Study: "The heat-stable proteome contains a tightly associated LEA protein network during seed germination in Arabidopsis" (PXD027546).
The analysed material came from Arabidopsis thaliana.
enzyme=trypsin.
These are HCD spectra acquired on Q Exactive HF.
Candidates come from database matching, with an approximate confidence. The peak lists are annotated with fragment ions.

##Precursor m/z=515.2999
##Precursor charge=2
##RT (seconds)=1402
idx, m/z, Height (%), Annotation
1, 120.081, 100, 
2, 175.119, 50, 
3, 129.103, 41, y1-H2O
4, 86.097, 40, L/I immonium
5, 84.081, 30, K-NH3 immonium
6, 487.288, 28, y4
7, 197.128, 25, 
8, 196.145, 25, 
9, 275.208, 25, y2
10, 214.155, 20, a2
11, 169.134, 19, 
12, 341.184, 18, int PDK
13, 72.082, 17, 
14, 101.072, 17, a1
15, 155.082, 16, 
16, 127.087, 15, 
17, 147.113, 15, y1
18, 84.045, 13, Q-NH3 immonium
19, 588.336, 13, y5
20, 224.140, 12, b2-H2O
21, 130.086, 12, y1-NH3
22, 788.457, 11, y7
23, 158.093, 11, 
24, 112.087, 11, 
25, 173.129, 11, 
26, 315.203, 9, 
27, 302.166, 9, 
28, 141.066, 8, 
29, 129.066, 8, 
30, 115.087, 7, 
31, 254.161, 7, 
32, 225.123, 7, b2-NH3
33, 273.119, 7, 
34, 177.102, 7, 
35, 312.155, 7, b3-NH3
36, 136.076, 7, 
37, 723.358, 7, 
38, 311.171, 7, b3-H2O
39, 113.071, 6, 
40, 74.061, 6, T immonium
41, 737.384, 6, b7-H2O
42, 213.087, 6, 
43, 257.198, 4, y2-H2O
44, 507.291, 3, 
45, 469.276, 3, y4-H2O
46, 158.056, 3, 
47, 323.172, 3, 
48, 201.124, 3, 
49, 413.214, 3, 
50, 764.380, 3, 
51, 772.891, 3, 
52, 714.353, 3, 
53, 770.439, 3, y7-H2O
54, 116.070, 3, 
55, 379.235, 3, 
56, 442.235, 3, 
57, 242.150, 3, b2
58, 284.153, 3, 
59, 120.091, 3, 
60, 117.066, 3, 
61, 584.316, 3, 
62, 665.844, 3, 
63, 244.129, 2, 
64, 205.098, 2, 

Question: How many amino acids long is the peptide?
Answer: Peptide length = 9 residues.

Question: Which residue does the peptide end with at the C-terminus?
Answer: K = lysine.

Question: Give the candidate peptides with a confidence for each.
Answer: QLSLTPDKK
Estimated probability: 99%